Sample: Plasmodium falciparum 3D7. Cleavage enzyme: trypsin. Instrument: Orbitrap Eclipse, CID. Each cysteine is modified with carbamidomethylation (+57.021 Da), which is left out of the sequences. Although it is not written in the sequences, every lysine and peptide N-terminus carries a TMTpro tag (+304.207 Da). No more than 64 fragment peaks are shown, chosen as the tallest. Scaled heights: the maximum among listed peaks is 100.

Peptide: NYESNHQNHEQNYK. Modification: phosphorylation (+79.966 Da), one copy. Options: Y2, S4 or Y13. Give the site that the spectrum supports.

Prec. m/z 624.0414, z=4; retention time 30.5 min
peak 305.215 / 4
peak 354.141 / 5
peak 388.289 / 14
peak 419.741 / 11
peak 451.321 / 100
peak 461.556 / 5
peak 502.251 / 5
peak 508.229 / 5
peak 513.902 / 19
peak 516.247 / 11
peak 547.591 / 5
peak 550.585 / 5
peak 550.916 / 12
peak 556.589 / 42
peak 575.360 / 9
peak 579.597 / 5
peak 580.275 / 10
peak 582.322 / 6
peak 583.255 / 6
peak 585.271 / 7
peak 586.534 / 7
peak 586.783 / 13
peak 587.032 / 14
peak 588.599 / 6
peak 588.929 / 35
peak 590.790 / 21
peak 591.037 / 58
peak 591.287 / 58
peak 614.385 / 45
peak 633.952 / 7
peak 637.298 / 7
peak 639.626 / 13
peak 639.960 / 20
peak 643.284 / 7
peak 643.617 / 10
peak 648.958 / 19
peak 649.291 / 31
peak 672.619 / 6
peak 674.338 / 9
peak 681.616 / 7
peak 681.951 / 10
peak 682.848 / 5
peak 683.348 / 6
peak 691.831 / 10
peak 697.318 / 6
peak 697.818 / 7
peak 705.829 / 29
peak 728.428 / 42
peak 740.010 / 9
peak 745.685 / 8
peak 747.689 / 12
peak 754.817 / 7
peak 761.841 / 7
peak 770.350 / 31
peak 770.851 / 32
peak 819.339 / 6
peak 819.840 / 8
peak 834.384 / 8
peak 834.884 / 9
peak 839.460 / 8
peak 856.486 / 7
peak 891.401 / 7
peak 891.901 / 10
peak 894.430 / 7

S4 is the modified position, so the peptide reads NYES[Phospho]NHQNHEQNYK. Judged by b2 at 582.322 and y11^2+ at 891.901, the fit is to S4 and not to Y2. The assignment to S4 agrees with y2 at 614.385, y3 at 728.428 and y4 at 856.486, while the assignment to Y13 does not.

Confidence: firm
Fragment assignments: 451.321: y1, 614.385: y2, 728.428: y3, 770.851: b10-H3PO4^2+ isotope, 770.350: b10-H3PO4^2+, 705.829: b9-H3PO4^2+, 516.247: b6-H3PO4^2+, 891.901: y11^2+, 681.951: b13^3+ isotope, 580.275: b7-H3PO4^2+, 834.884: b11-H3PO4^2+ isotope, 674.338: y8-NH3^2+, 834.384: b11-H3PO4^2+, 839.460: y4-NH3, 819.840: b10^2+ isotope, 894.430: b5-H3PO4, 891.401: b12-H3PO4^2+, 637.298: b8-H3PO4^2+, 681.616: b13^3+, 856.486: y4, 754.817: b9^2+, 819.339: b10^2+, 582.322: b2, 683.348: y8^2+ isotope, 682.848: y8^2+, 305.215: intact tag